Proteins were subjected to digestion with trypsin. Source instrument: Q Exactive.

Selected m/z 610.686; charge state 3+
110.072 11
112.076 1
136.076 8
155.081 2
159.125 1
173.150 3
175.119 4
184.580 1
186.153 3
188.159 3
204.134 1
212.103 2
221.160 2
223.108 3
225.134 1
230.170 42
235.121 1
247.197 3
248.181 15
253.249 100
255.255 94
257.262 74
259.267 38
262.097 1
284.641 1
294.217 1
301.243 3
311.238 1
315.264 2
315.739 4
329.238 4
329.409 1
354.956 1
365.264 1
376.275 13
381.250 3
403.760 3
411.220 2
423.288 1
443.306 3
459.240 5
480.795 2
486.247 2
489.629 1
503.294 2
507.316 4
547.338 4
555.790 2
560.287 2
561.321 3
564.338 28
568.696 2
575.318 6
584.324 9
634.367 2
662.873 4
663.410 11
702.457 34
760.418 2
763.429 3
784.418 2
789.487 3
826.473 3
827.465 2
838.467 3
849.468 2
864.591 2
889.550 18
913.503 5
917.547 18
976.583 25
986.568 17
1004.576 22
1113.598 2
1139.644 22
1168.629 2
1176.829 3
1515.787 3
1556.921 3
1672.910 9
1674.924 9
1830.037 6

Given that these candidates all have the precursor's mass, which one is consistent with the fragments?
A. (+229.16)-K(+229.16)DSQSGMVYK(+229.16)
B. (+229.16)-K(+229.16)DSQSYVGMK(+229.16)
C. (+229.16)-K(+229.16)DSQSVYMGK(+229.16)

B. A count of matched b and y ions gives 8 for A, 12 for B and 9 for C.

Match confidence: very high, 99%
Peaks accounted for:
immonium Y 136.076
whole tag 230.170
b1^2 294.217
y1 376.275
y2 507.316
y8-18^2 555.790
y3 564.338
b6-18^2 575.318
b6^2 584.324
y4 663.410
b2 702.457
b3 789.487
y5 826.473
a4 889.550
y6 913.503
b4 917.547
a5 976.583
b5-18 986.568
b5 1004.576
prec 1830.037